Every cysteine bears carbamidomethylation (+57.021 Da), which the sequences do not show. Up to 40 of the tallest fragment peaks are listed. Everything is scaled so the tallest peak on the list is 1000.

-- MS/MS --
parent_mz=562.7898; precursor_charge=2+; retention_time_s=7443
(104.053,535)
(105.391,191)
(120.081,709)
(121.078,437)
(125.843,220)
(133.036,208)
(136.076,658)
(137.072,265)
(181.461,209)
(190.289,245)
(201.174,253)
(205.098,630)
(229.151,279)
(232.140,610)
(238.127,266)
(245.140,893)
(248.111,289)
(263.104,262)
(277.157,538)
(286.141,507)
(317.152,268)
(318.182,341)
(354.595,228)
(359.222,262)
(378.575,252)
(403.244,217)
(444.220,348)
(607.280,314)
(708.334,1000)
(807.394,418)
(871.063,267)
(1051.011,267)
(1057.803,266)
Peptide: FGLVTYPDGR
Certainty: 99%
Share of listed intensity explained: 40%
Bond coverage: 6 of 9
Protein: NADP-dependent oxidoreductase domain-containing protein (LOC112279284, A9TBB5)
Position in protein: 91-100
Measured neutral mass: 1123.565 Da
Residues the ladder does not order: F1-G2, P7-D8, G9-R10
Peak annotations:
m/z 120.081: imm(F)
m/z 136.076: imm(Y)
m/z 205.098: b2
m/z 232.140: y2
m/z 318.182: b3
m/z 444.220: y4
m/z 607.280: y5
m/z 708.334: y6
m/z 807.394: y7

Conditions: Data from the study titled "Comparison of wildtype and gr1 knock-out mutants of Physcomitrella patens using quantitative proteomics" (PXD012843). The sample was prepared from Physcomitrium patens. Experimental condition: material: protonema; treatment: low light; mixed genotypes: wild type background (plastid roGFP2 sensor line) and gr1 knockout. Digestion: trypsin. The fragmentation method was HCD, and the measurements were made on Q Exactive.